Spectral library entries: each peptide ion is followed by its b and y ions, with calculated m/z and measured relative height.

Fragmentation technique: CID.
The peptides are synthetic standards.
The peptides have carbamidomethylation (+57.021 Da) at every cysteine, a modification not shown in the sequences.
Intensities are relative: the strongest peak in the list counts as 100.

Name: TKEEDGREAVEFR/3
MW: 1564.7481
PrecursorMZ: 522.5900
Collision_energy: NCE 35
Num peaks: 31
175.119 1 y1
226.119 1 y3++
230.150 8 b2
275.653 1 y4++
311.171 1 y5++
322.187 24 y2
359.193 3 b3
408.696 1 b7++
451.230 2 y3
453.743 1 y7++
473.217 3 b8++
482.254 95 y8++
488.235 2 b4
508.736 2 b9++
539.767 8 y9++
550.298 2 y4
558.270 3 b10++
603.262 23 b5
604.289 28 y10++
621.336 1 y5
622.791 16 b11++
660.284 7 b6
668.810 100 y11++
696.326 1 b12++
732.857 2 y12++
750.378 1 y6
816.385 1 b7
945.427 1 b8
1016.464 1 b9
1115.533 1 b10
1244.575 1 b11

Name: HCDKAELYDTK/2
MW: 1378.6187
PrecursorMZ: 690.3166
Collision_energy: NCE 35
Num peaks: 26
248.160 41 y2
298.097 19 b2
363.187 9 y3
371.153 3 b6++
413.124 19 b3
420.211 3 y7++
427.695 5 b7++
484.258 3 y8++
509.227 5 b8++
526.251 14 y4
541.219 15 b4
566.740 18 b9++
612.256 16 b5
617.264 14 b10++
621.787 56 y10++
639.335 36 y5
741.298 18 b6
768.377 10 y6
839.415 24 y7
854.383 13 b7
967.509 36 y8
1017.446 15 b8
1082.536 53 y9
1132.473 100 b9
1233.521 17 b10
1242.567 26 y10

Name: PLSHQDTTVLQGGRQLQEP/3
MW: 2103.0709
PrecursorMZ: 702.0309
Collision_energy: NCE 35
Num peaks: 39
211.144 2 b2
218.121 1 b4++
245.113 10 y2
282.150 1 b5++
298.176 8 b3
373.172 9 y3
390.188 1 b7++
414.222 2 y7++
435.235 2 b4
486.256 7 y4
490.246 8 b9++
506.762 7 y9++
546.788 20 b10++
563.294 8 b5
563.304 8 y10++
610.817 43 b11++
614.314 15 y5
639.328 16 b12++
667.839 15 b13++
678.321 14 b6
745.889 23 b14++
770.416 4 y6
771.400 2 y14++
779.368 2 b7
809.918 26 b15++
827.437 6 y7
835.429 4 y15++
866.460 100 b16++
880.416 3 b8
884.458 15 y8
903.958 4 y16++
947.474 2 y17++
979.484 10 b9
1012.517 5 y9
1092.568 6 b10
1125.601 4 y10
1220.627 5 b11
1224.670 1 y11
1277.648 1 b12

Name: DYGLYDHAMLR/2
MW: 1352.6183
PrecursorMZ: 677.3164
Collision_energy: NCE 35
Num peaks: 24
279.098 15 b2
288.203 4 y2
314.173 3 y5++
336.119 39 b3
371.687 1 y6++
419.243 11 y3
449.203 13 b4
453.219 12 y7++
490.281 19 y4
509.761 16 y8++
538.271 70 y9++
590.261 1 b10++
612.266 6 b5
619.803 100 y10++
627.340 35 y5
727.293 2 b6
742.366 46 y6
864.352 8 b7
905.430 91 y7
935.389 10 b8
1018.514 6 y8
1066.430 6 b9
1075.535 17 y9
1179.514 8 b10

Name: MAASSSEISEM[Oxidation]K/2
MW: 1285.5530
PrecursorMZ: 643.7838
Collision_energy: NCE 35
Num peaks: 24
203.085 15 b2
274.122 30 b3
294.148 16 y2
361.154 16 b4
420.194 3 y7++
423.191 18 y3
448.186 13 b5
507.226 10 y9++
510.223 100 y4
535.218 12 b6
542.745 47 y10++
578.264 15 y11++
623.307 42 y5
664.261 10 b7
752.349 31 y6
777.345 46 b8
839.382 53 y7
864.377 15 b9
926.414 47 y8
993.419 7 b10
1013.446 61 y9
1084.483 64 y10
1140.455 13 b11
1155.520 11 y11

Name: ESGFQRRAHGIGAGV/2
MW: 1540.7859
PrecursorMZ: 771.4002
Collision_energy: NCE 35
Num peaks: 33
246.145 1 y3
274.103 1 b3
303.166 1 y4
341.188 1 y8++
416.250 1 y5
419.238 1 y9++
421.172 1 b4
431.220 1 b7++
466.738 1 b8++
473.272 4 y6
497.289 2 y10++
535.268 2 b9++
549.230 1 b5
561.318 1 y11++
563.779 4 b10++
610.331 9 y7
620.321 3 b11++
634.852 3 y12++
648.831 4 b12++
663.363 8 y13++
681.368 6 y8
684.350 4 b13++
705.331 6 b6
706.879 100 y14++
712.861 32 b14++
837.469 7 y9
861.433 4 b7
932.470 2 b8
993.570 1 y10
1069.529 1 b9
1121.629 1 y11
1126.550 1 b10
1296.656 1 b12

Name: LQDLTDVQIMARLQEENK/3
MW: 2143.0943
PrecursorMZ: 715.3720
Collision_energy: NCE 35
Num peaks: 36
242.150 6 b2
260.124 1 y4++
261.156 1 y2
324.153 1 y5++
357.177 5 b3
390.198 1 y3
470.261 2 b4
494.265 1 y8++
519.241 1 y4
559.785 1 y9++
571.309 1 b5
616.327 2 y10++
647.299 1 y5
680.356 3 y11++
686.336 1 b6
692.866 1 b12++
729.890 4 y12++
760.384 1 y6
785.404 1 b7
787.404 6 y13++
813.438 1 b14++
837.928 18 y14++
877.959 1 b15++
894.470 14 y15++
913.463 1 b8
916.485 1 y7
951.983 100 y16++
987.522 1 y8
999.502 1 b17++
1016.012 4 y17++
1026.547 1 b9
1157.587 1 b10
1228.624 1 b11
1231.646 1 y10
1625.868 1 b14
1754.911 1 b15

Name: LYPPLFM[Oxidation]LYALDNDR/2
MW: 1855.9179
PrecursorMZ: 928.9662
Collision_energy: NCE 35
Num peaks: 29
277.155 1 b2
290.146 1 y2
374.207 1 b3
404.189 1 y3
471.260 1 b4
519.216 1 y4
584.344 1 b5
632.300 1 y5
693.840 1 y11++
703.337 1 y6
731.413 1 b6
742.366 1 y12++
790.893 100 y13++
866.400 1 y7
872.424 1 y14++
878.448 1 b7
979.484 1 y8
991.532 1 b8
1126.520 1 y9
1154.595 1 b9
1225.633 1 b10
1273.588 1 y10
1338.717 1 b11
1386.672 1 y11
1453.744 1 b12
1483.725 1 y12
1567.786 1 b13
1580.778 1 y13
1682.813 1 b14

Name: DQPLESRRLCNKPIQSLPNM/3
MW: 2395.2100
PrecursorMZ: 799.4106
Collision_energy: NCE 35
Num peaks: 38
244.093 1 b2
264.101 1 y2
341.146 1 b3
361.154 15 y3
454.230 1 b4
474.238 1 y4
491.757 1 b8++
548.299 1 b9++
561.270 1 y5
571.305 1 y10++
583.272 1 b5
628.314 1 b10++
651.321 1 y11++
670.304 2 b6
685.336 1 b11++
689.329 1 y6
785.913 1 y13++
797.910 1 b13++
826.405 1 b7
854.452 4 b14++
863.964 1 y14++
899.466 1 y8
907.480 2 y15++
918.481 7 b15++
961.997 8 b16++
972.001 1 y16++
982.506 1 b8
1018.539 100 b17++
1027.560 1 y9
1028.543 1 y17++
1067.065 1 b18++
1077.070 7 y18++
1095.591 1 b9
1124.087 1 b19++
1141.603 1 y10
1301.634 1 y11
1369.664 1 b11
1414.718 1 y12

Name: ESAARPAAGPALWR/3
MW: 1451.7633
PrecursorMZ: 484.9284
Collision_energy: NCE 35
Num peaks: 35
175.119 2 y1
181.103 1 y2++
217.082 1 b2
237.645 1 y3++
258.132 1 b5++
273.163 1 y4++
288.119 1 b3
321.690 100 y5++
342.177 1 b7++
350.200 44 y6++
359.156 1 b4
361.198 18 y2
377.696 1 b8++
385.719 6 y7++
406.206 1 b9++
469.764 14 y9++
474.282 20 y3
490.251 1 b11++
515.257 1 b5
545.319 6 y4
547.815 13 y10++
583.333 7 y11++
612.310 1 b6
618.852 9 y12++
639.833 1 b13++
642.372 27 y5
662.368 1 y13++
683.347 1 b7
699.394 19 y6
754.384 1 b8
770.431 6 y7
811.406 1 b9
841.468 1 y8
938.521 1 y9
1165.659 1 y11

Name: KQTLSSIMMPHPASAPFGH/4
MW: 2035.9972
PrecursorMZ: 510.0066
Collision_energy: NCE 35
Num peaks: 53
156.077 5 y1
213.098 2 y2
229.113 1 y4++
236.150 2 b4++
257.161 1 b2
264.632 1 y5++
279.666 1 b5++
307.484 1 y9+++
308.148 1 y6++
323.182 1 b6++
358.208 12 b3
360.167 1 y3
379.724 6 b7++
383.515 3 y11+++
392.193 1 y8++
418.883 1 b11+++
445.244 9 b8++
451.234 2 b12+++
457.219 3 y4
460.722 3 y9++
464.890 28 y13+++
471.293 3 b4
474.913 5 b13+++
493.901 6 y14+++
503.923 4 b14+++
528.257 2 y5
558.325 3 b5
559.291 2 b10++
559.953 1 b16+++
560.606 1 y16+++
574.769 28 y11++
594.289 1 y17+++
608.976 2 b17+++
615.289 3 y6
640.289 100 y12++
645.357 11 b6
676.347 1 b12++
686.326 3 y7
696.831 5 y13++
740.347 2 y14++
755.381 1 b14++
758.441 9 b7
783.378 16 y8
839.426 1 b16++
840.405 3 y16++
889.481 3 b8
912.960 1 b17++
920.437 1 y9
1017.490 1 y10
1020.522 1 b9
1117.574 1 b10
1148.531 1 y11
1254.633 1 b11

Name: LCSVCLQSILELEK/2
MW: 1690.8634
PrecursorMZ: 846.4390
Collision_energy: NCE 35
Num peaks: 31
274.122 11 b2
276.155 4 y2
361.154 7 b3
389.239 14 y3
416.245 1 y7++
460.222 5 b4
480.274 1 y8++
518.282 28 y4
536.816 1 y9++
616.831 3 y10++
620.253 4 b5
631.366 42 y5
666.366 2 y11++
709.882 3 y12++
733.337 8 b6
744.450 16 y6
789.897 17 y13++
831.482 62 y7
861.396 6 b7
948.428 5 b8
959.541 54 y8
1061.512 9 b9
1072.625 45 y9
1174.596 9 b10
1232.656 100 y10
1303.638 8 b11
1331.724 22 y11
1416.723 5 b12
1418.756 73 y12
1545.765 5 b13
1578.787 1 y13